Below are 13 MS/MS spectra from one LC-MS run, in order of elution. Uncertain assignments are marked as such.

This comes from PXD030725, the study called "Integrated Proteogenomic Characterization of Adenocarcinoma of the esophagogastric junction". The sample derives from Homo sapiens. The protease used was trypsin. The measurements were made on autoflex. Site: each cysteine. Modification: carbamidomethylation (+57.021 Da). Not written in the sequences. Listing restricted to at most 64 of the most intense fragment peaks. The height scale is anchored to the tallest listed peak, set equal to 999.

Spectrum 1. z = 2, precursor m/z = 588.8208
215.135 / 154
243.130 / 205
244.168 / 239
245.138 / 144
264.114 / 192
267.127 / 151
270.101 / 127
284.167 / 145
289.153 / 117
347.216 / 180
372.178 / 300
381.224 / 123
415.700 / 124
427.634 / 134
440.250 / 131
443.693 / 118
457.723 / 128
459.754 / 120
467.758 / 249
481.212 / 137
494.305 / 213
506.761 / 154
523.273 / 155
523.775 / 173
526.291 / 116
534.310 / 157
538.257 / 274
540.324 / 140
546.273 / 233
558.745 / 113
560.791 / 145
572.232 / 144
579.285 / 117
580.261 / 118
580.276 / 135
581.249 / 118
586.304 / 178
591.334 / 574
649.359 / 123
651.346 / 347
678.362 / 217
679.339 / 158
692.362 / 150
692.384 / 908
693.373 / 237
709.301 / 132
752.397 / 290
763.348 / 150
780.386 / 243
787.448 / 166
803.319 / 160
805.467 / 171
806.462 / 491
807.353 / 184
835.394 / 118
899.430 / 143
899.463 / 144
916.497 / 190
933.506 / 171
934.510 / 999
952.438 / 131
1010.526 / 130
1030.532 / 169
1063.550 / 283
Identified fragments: 284.167 -> y2 +HK, 534.310 -> y4 +HL, 591.334 -> y5 +G, 692.384 -> y6 +T, 805.467 -> y7 +I, 934.510 -> y8 +E, 467.758 -> y8(2+), 1063.550 -> y9 +E, 243.130 -> b2 +LE, 372.178 -> b3 +E, 586.304 -> b5 +IT, 780.386 -> b7 +GH, 1030.532 -> b9 +LH, 787.448 -> y7-18, 916.497 -> y8-18, 523.273 -> y9-18(2+), 523.775 -> y9-17(2+), 506.761 -> b9-18(2+), 752.397 -> a7
Interpretation: LEEITGHLHK
Conf.: 99%
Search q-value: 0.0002

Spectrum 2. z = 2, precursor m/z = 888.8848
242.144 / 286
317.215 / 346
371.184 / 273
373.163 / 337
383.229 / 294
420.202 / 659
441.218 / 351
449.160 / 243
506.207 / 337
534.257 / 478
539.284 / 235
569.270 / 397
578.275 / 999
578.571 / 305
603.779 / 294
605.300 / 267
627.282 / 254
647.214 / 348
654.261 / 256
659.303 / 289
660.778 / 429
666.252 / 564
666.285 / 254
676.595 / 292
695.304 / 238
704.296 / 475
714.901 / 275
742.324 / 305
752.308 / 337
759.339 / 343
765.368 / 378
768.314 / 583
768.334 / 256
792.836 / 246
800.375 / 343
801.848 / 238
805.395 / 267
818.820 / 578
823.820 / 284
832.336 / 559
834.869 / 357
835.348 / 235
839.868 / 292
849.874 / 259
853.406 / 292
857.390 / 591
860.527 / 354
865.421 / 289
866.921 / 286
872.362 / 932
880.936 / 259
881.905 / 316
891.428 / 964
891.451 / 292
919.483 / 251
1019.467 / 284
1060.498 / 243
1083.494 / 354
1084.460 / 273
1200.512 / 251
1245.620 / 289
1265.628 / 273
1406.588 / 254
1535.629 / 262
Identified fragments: 441.218 -> y3 +FM[Oxidation]K, 578.275 -> y4 +H, 805.395 -> y6 +NI, 1083.494 -> y8 +YD, 1406.588 -> y10 +YC, 1535.629 -> y11 +E, 768.314 -> y11(2+), 832.336 -> y12(2+) +Q, 534.257 -> b4, 742.324 -> b11(2+)
Interpretation: IQEYCYDNIHFM[Oxidation]K
Conf.: 99%
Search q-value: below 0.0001

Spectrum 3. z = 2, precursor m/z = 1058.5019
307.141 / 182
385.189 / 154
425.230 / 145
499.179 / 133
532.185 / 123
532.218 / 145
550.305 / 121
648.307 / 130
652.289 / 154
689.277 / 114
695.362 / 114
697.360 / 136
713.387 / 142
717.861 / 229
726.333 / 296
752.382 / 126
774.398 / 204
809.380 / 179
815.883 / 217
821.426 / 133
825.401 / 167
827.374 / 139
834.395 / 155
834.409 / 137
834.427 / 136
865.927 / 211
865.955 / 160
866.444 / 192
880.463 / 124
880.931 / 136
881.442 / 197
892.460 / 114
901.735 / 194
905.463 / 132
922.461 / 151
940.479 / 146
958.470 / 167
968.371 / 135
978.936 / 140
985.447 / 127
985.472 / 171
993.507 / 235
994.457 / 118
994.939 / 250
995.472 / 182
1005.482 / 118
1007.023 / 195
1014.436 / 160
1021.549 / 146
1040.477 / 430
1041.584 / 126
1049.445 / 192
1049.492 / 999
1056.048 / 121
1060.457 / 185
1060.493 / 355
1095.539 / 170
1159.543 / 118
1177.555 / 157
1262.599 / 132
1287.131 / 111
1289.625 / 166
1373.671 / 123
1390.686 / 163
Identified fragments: 307.141 -> y2 +CK, 695.362 -> y5 +FQL, 1289.625 -> y10, 1390.686 -> y11 +T, 880.931 -> y14(2+) +IQE, 726.333 -> b6, 827.374 -> b7 +T, 985.447 -> b16(2+), 815.883 -> y13-17(2+), 985.472 -> y16-17(2+), 922.461 -> b8-18, 1049.492 -> prec-18(2+)
Interpretation: EPEIQETLQSEHFQLCK
Conf.: 90%
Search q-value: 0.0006

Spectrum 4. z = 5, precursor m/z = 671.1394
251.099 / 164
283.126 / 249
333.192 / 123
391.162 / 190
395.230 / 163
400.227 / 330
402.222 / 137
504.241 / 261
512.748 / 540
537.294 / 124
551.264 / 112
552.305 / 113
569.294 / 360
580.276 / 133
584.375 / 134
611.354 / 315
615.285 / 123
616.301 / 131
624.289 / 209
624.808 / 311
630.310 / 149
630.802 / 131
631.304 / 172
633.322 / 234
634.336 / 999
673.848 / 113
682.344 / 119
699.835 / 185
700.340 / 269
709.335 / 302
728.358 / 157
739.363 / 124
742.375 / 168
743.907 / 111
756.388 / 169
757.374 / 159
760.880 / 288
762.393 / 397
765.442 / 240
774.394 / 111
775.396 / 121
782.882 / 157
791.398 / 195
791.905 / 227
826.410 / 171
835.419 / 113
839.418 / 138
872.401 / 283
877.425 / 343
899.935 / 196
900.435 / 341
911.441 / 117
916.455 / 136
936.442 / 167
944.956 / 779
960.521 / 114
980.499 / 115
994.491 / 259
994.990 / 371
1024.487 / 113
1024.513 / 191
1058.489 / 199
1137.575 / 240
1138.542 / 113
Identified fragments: 400.227 -> y3 +PQR, 537.294 -> y4 +H, 634.336 -> y5 +P, 762.393 -> y6 +Q, 877.425 -> y7 +D, 1024.487 -> y8 +F, 512.748 -> y8(2+), 1137.575 -> y9 +L, 569.294 -> y9(2+), 633.322 -> y10(2+) +Q, 839.418 -> y22(3+), 624.289 -> b5, 580.276 -> b10(2+), 630.802 -> b11(2+) +T, 791.398 -> b14(2+) +HLA, 916.455 -> b16(2+) +SY, 944.956 -> b17(2+) +G, 630.310 -> b17(3+), 994.491 -> b18(2+) +V, 504.241 -> y8-17(2+), 624.808 -> y10-17(2+), 673.848 -> y11-18(2+), 782.882 -> b14-17(2+), 826.410 -> b15-17(2+), 936.442 -> b17-17(2+), 391.162 -> internal FDQ, 631.304 -> b11(2+) isotope, 791.905 -> b14(2+) isotope, 994.990 -> b18(2+) isotope
Interpretation: NVCLHLVDAHTHLASYGVVQLFDQPHPQR
Conf.: 99%
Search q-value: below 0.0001

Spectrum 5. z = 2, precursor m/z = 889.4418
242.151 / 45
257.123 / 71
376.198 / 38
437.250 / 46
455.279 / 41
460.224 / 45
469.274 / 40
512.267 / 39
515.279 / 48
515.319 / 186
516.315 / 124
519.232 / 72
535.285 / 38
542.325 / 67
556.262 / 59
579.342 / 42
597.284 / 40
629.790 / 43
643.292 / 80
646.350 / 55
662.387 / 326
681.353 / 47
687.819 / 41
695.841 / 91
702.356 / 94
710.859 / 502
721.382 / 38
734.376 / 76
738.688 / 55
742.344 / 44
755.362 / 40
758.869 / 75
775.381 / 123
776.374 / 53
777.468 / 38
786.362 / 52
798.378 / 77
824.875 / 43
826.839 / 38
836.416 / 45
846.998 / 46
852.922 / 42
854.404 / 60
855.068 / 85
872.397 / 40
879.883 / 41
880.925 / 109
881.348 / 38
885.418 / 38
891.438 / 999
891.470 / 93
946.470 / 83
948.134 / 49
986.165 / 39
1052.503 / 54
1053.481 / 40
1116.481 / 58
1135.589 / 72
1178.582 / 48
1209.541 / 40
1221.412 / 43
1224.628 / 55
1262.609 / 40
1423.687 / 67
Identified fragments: 515.319 -> y5, 662.387 -> y6 +F, 1135.589 -> y10, 710.859 -> y13(2+) +PTS, 775.381 -> y14(2+) +E, 556.262 -> b5, 643.292 -> b6 +S, 1116.481 -> b10, 880.925 -> prec-17(2+)
Interpretation: IDEPTSNMDIFPTVAK
Conf.: 90%
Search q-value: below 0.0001

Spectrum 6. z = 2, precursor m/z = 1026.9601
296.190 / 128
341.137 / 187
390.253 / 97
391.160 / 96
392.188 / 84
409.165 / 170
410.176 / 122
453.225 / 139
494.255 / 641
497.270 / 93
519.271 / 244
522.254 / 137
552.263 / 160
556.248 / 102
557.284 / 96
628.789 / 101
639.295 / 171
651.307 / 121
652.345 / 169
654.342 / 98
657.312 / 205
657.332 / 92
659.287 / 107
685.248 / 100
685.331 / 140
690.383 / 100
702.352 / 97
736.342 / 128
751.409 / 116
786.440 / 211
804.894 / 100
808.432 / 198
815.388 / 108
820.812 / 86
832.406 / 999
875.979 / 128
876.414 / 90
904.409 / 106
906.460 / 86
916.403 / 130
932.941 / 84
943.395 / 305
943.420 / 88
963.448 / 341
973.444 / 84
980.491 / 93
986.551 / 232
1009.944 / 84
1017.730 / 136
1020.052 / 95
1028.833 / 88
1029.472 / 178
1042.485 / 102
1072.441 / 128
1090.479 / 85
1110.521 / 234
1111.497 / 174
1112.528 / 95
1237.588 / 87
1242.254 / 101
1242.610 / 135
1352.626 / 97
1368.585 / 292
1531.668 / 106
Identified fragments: 519.271 -> y5, 832.406 -> y8 +PTD, 963.448 -> y9 +M, 1110.521 -> y10 +F, 1368.585 -> y12 +EE, 1531.668 -> y13 +Y, 904.409 -> y15(2+) +YI, 409.165 -> b4, 522.254 -> b5 +I, 685.331 -> b6 +Y, 943.395 -> b8 +EE, 1090.479 -> b9 +F, 815.388 -> y8-17, 391.160 -> b4-18, 1072.441 -> b9-18
Interpretation: TGSYIYEEFMPTDGTDVK
Conf.: 90%
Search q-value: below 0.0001

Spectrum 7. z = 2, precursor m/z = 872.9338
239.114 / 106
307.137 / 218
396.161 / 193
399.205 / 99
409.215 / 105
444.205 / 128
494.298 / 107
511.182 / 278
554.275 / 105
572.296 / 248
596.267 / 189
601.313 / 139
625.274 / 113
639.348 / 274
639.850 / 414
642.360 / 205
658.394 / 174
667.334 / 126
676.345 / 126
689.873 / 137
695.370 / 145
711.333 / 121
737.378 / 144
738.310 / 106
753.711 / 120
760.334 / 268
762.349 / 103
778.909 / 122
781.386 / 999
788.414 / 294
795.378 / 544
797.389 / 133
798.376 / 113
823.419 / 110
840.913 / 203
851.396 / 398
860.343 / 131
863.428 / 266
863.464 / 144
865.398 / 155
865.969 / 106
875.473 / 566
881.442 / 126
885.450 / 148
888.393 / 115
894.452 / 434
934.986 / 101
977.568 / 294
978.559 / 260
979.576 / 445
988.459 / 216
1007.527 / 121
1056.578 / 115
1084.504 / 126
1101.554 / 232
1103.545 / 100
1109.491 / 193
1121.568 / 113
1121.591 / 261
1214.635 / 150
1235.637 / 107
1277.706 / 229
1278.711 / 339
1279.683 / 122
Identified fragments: 667.334 -> y5, 795.378 -> y6 +Q, 894.452 -> y7 +V, 1007.527 -> y8 +L, 1121.568 -> y9 +N, 396.161 -> b3 +M[Oxidation]FT, 511.182 -> b4 +D, 738.310 -> b6 +LN, 851.396 -> b7 +L
Interpretation: M[Oxidation]FTDLNLVQNFQMK
Conf.: 90%
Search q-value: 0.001

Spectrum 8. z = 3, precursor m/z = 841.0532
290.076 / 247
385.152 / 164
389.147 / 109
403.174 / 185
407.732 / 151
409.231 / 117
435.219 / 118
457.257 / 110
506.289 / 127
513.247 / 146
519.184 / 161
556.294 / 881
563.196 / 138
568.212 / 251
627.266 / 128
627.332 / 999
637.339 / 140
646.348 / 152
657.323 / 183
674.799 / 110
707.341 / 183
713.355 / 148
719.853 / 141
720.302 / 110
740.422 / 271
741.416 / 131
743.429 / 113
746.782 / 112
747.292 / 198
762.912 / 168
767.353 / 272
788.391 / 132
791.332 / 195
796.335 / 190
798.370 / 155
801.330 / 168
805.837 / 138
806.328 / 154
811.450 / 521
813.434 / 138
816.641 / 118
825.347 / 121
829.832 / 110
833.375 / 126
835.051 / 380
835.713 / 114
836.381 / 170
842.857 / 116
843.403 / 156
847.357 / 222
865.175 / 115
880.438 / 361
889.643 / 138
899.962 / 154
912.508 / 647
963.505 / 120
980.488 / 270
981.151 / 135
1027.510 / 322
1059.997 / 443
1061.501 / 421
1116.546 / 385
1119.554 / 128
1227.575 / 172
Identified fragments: 409.231 -> y3 +HPR, 556.294 -> y4 +F, 627.332 -> y5 +A, 740.422 -> y6 +I, 811.450 -> y7 +A, 912.508 -> y8 +T, 506.289 -> y9(2+) +V, 637.339 -> y11(2+) +DF, 899.962 -> y15(2+), 1059.997 -> y17(2+) +CC, 1116.546 -> y18(2+) +L, 290.076 -> b2 +EC, 563.196 -> b4 +LC, 568.212 -> b8(2+), 385.152 -> b3-18, 746.782 -> b11-18(2+), 747.292 -> b11-17(2+), 796.335 -> b12-18(2+), 847.357 -> b13-17(2+), 835.051 -> prec-18(3+), 513.247 -> internal HIDF
Interpretation: ECLCCFQHIDFVTAIAFHPR
Conf.: 99%
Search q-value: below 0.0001

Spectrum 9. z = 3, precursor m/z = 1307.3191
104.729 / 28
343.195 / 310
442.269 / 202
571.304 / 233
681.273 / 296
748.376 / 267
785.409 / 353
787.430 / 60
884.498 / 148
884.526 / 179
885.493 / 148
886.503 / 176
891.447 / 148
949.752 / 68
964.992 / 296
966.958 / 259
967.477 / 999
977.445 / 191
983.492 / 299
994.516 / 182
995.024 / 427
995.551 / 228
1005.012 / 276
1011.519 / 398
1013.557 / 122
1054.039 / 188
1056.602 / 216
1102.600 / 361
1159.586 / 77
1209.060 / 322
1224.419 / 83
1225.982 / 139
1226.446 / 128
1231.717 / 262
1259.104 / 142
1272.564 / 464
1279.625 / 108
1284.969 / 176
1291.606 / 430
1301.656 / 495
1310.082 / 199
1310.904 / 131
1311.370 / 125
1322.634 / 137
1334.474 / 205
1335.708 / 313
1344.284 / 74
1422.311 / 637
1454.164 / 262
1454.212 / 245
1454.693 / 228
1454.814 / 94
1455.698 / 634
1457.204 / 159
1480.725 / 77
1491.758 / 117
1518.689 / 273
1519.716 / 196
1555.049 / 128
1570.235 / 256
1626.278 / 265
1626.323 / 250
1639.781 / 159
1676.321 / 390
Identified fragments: 967.477 -> y9, 1454.212 -> y27(2+), 1518.689 -> y28(2+) +E, 343.195 -> b3 +TLQ, 442.269 -> b4 +V, 571.304 -> b5 +E, 884.498 -> b8 +TLV, 1013.557 -> b9 +E, 995.551 -> b9-18, 1301.656 -> prec-17(3+)
Interpretation: TLQVETLVEPPEPCAEPAAFGDTLHIHYTGSLVDGR
Conf.: 60%

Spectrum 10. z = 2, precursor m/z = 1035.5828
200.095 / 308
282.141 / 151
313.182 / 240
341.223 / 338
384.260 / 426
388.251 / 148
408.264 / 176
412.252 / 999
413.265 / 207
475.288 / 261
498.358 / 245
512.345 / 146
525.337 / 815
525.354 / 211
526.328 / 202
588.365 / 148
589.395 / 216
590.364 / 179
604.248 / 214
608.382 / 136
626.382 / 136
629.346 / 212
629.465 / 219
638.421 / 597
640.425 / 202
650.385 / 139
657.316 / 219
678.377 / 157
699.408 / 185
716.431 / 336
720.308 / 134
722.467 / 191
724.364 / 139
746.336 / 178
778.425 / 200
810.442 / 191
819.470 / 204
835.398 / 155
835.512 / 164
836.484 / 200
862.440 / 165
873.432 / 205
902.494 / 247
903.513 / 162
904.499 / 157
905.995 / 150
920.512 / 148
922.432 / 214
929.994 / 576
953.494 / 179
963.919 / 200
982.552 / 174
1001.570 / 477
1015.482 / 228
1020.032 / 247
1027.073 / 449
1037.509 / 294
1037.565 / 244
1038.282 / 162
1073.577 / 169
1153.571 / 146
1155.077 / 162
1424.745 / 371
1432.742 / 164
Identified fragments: 388.251 -> y3 +LQK, 475.288 -> y4 +S, 588.365 -> y5 +I, 716.431 -> y6 +Q, 902.494 -> y7 +W, 1001.570 -> y8 +V, 1432.742 -> y12, 341.223 -> b3 +IVQ, 412.252 -> b4 +A, 525.337 -> b5 +L, 638.421 -> b6 +L, 982.552 -> b9 +TNE, 699.408 -> y6-17, 920.512 -> y16-18(2+), 835.512 -> b8-18, 836.484 -> b8-17, 384.260 -> a4, 1027.073 -> prec-17(2+)
Interpretation: IVQALLTNESVWQISLQK
Conf.: 99%
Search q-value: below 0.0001

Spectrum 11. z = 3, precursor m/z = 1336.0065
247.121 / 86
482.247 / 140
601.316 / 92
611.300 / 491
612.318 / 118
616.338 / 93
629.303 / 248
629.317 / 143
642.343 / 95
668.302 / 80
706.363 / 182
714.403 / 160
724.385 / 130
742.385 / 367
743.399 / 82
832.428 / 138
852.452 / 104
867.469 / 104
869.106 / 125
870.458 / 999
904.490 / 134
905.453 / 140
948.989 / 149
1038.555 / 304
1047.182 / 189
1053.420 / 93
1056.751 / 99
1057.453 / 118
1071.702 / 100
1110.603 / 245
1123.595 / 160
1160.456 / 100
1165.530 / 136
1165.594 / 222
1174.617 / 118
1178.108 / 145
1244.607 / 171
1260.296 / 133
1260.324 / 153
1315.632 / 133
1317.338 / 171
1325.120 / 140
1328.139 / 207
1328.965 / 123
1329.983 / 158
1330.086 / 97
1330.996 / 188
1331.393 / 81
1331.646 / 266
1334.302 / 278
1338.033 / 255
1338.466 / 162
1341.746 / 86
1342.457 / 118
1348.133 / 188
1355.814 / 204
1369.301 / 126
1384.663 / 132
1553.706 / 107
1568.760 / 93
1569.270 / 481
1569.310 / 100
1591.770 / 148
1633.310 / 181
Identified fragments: 668.302 -> y5, 905.453 -> y15(2+), 948.989 -> y16(2+) +S, 1384.663 -> y23(2+), 1568.760 -> y27(2+), 629.317 -> b6, 742.385 -> b7 +L, 870.458 -> b8 +Q, 1038.555 -> b10 +PA, 611.300 -> b6-18, 724.385 -> b7-18, 852.452 -> b8-18, 1328.139 -> b24-17(2+), 601.316 -> a6, 714.403 -> a7, 1329.983 -> prec-18(3+)
Interpretation: EVEGTLLQPATVDNWSQIQSFEAKPDDLLICTYPK
Conf.: 60%

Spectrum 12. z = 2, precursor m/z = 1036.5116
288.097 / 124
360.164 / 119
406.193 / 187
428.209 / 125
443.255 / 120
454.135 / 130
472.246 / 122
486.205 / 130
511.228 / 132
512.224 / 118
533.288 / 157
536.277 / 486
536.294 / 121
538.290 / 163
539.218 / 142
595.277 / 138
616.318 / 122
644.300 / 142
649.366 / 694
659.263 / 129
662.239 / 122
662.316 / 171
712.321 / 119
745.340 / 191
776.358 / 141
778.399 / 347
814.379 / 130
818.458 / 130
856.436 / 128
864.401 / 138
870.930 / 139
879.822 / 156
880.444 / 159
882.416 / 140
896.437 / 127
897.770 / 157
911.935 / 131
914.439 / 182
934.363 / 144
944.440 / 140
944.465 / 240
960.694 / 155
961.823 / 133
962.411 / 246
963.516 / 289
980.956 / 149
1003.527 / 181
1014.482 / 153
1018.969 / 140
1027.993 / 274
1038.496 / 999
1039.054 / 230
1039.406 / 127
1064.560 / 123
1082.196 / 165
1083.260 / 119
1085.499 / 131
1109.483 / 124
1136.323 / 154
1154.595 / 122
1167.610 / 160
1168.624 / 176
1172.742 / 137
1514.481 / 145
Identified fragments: 536.277 -> y4, 649.366 -> y5 +L, 963.516 -> y8 +SNL, 1167.610 -> y10 +GF, 870.930 -> y15(2+), 914.439 -> y16(2+) +S, 776.358 -> b7, 962.411 -> b9 +EG, 1109.483 -> b10 +F, 1027.993 -> prec-17(2+), 1168.624 -> y10 isotope
Interpretation: IMSSLEDEGFSNLLFVDR
Conf.: 90%
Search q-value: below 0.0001

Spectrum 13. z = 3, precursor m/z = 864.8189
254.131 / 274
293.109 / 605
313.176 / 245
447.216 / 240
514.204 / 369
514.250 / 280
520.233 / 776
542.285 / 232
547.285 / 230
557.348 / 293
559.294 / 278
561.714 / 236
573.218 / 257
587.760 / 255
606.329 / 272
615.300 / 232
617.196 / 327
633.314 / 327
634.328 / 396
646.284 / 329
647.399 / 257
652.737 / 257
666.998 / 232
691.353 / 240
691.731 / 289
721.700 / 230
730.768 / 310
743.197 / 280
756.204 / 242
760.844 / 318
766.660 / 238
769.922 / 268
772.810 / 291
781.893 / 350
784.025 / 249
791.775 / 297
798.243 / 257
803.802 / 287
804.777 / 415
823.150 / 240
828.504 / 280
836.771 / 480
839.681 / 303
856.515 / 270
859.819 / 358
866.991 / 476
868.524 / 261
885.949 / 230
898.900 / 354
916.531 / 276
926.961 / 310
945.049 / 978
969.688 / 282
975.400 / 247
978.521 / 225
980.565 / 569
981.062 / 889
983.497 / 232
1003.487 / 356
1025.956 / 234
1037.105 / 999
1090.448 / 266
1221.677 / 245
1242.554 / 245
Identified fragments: 866.991 -> y17(2+), 916.531 -> y18(2+) +V, 945.049 -> y19(2+) +G, 980.565 -> y20(2+) +A, 1037.105 -> y21(2+) +I, 293.109 -> b2 +YE, 520.233 -> b4 +NL, 633.314 -> b5 +I, 615.300 -> b5-18, 981.062 -> y20(2+) isotope
Interpretation: YENLIAGVSGGVLSNLALHPLDLVK
Conf.: 90%
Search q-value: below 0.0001